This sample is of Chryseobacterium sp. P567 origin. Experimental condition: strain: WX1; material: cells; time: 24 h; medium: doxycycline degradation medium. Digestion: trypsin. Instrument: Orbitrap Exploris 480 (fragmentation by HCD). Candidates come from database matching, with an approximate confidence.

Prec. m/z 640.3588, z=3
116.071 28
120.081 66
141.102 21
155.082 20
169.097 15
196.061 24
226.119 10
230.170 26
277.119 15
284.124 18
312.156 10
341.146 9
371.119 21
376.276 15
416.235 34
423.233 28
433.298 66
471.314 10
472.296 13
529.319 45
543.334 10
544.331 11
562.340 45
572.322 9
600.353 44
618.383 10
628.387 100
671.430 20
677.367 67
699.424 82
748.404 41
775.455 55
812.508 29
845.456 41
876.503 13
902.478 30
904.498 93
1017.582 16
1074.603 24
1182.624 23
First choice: [TMT6plex]-ADIVFEIGPADEGK[TMT6plex], probability 45% or [TMT6plex]-ADIVFELGPADEGK[TMT6plex], probability 45%
Fragment assignments (first sequence):
376.276,y1
433.298,y2
562.340,y3
677.367,y4
748.404,y5
845.456,y6
423.233,y6++
902.478,y7
416.235,b2
529.319,b3
628.387,b4
775.455,b5
904.498,b6
1017.582,b7
1074.603,b8
544.331,y3-H2O
876.503,a6
141.102,internal PA-CO
155.082,internal GP
169.097,internal PA
226.119,internal GPA
277.119,internal FE
284.124,internal PAD
341.146,internal GPAD
120.081,immonium F
230.170,cleaved tag